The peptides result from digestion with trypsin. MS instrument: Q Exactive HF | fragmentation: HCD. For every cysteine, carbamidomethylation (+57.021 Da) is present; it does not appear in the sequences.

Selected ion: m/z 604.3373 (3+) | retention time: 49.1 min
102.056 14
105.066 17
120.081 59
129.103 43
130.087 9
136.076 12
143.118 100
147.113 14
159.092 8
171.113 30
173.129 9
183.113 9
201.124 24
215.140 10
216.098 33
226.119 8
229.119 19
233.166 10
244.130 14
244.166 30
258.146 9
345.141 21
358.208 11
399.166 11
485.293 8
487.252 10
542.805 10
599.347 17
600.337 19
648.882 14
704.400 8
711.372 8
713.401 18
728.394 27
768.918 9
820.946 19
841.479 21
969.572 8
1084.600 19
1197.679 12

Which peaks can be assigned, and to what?
143.118 = a(2) | 129.103 = y(1)-H2O | 216.098 = int. SQ | 171.113 = b(2) | 244.166 = y(2) | 728.394 = y(6) | 201.124 = int. IS | 345.141 = int. SQE | 841.479 = y(7) | 1084.600 = y(9) | 820.946 = y(14)^2+ | 229.119 = int. EV | 600.337 = y(5) | 713.401 = y(12)^2+ | 599.347 = y(10)^2+ | 244.130 = y(4)^2+ | 147.113 = y(1) | 648.882 = y(11)^2+ | 102.056 = imm. E | 1197.679 = y(10) | 358.208 = y(3) | 487.252 = y(4) | 542.805 = y(9)^2+ | 183.113 = int. IS-H2O | 258.146 = b(3) | 130.087 = y(1)-NH3 | 173.129 = int. IS-CO | 768.918 = y(13)-NH3^2+ | 485.293 = y(8)^2+ | 711.372 = y(6)-NH3 | 704.400 = y(12)-H2O^2+ | 969.572 = y(8)

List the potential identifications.
#1 GISQEVIDKIQIENPK (confidence 99%)

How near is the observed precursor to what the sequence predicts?
The mass error is +3.6 ppm, as the calculated m/z is 604.3352.

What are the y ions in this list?
y1, y2, y3, y4, y5, y6, y7, y8, y9, y10, y11, y12 and y14.

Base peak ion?
Ion: a(2). m/z: 143.118. Corresponds to the first 2 residues (GI), charge 1+, minus CO.